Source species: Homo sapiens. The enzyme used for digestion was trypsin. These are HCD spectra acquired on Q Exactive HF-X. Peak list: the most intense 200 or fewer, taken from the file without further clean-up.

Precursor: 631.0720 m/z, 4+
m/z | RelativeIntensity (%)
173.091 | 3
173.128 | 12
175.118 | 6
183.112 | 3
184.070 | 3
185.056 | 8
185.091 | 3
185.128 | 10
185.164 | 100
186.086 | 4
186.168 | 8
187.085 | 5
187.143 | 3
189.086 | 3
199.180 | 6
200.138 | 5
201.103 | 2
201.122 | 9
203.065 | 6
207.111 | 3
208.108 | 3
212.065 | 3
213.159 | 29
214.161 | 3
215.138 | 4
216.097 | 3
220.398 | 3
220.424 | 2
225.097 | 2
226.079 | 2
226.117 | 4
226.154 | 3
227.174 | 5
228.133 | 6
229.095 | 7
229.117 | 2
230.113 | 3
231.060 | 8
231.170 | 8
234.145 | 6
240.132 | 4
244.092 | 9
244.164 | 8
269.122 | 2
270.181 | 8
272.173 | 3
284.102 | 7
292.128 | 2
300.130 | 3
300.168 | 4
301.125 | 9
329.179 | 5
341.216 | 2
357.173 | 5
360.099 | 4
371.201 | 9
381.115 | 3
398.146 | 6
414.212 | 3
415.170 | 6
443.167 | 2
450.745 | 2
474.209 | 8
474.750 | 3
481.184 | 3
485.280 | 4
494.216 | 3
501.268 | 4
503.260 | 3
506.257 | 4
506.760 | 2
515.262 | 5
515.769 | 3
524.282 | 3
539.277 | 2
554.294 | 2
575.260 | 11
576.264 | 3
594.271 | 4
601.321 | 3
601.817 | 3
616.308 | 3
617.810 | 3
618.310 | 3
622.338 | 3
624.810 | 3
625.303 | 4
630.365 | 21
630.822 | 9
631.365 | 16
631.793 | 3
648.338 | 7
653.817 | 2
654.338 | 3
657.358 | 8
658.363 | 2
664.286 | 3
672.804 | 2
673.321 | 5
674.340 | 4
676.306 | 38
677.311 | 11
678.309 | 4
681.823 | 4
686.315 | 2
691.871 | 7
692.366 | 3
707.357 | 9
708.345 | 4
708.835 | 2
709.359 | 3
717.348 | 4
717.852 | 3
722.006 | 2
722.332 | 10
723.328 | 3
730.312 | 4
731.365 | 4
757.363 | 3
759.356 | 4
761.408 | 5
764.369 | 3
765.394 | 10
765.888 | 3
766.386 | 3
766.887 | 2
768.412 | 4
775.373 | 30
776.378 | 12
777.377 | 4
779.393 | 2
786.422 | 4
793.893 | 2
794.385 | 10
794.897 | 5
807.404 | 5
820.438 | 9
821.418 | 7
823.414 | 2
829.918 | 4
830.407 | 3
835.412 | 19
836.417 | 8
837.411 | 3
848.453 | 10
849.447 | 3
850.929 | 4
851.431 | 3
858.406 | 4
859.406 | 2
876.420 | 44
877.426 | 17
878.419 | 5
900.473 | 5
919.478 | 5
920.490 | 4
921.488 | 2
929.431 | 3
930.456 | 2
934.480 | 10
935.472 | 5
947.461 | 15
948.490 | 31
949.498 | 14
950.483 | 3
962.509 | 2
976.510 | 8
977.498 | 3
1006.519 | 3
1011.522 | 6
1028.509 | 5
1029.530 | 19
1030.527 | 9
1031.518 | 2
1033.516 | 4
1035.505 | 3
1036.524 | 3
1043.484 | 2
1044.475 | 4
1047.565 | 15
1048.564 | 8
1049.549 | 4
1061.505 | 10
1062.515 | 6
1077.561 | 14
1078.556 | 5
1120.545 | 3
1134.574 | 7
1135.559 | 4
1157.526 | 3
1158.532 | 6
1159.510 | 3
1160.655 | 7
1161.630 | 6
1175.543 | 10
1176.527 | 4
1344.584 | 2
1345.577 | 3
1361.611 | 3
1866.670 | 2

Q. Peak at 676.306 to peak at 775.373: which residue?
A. The residue matching the gap of 99.067 is valine (V), residue mass 99.068.

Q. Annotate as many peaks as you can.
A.
ion	m/z
y2	234.145
y3	371.201
y4	474.209
y5	575.260
y6	676.306
y7	775.373
y8	876.420
y9	947.461
y10	1061.505
y11	1175.543
y12	1361.611
b2	213.159
b3	270.181
b4	341.216
b9	934.480
b10	1047.565
b10(2+)	524.282
b11	1160.655
y4-NH3(2+)	229.095
y7-H2O	757.363
y8-H2O	858.406
y10-H2O	1043.484
y10-NH3	1044.475
y11-H2O	1157.526
y11-NH3	1158.532
y12-NH3	1344.584
y12-NH3(2+)	672.804
b14-NH3(2+)	779.393
b21-H2O(2+)	1135.559
a2	185.164
int AT	173.091
int TV-CO	173.128
int TV-H2O	183.112
int NA	186.086
int LL-CO	199.180
int TV	201.122
int HS	225.097
int GAP	226.117
int LL	227.174
int VGA	228.133
int DL	229.117
int LW-CO	272.173
int NNA	300.130
int LW	300.168
int LWN	414.212
int WNN	415.170
int TTCH	443.167
int PMHD	481.184
int PMHDL	594.271
int PMHDLL	707.357
a2 13C	186.168
b2 13C	214.161
y5 13C	576.264
y6 13C	677.311
y6 13C2	678.309
y7 13C	776.378
y7 13C2	777.377
y8-H2O 13C	859.406
y8 13C	877.426
b10 13C	1048.564
y10 13C	1062.515
y12-NH3 13C	1345.577

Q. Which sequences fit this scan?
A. IVGAPMHDLLLWNNATVTTCHSK - 99%

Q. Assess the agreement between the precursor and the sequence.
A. From the calculated m/z, 631.0727, an error of -1.1 ppm follows.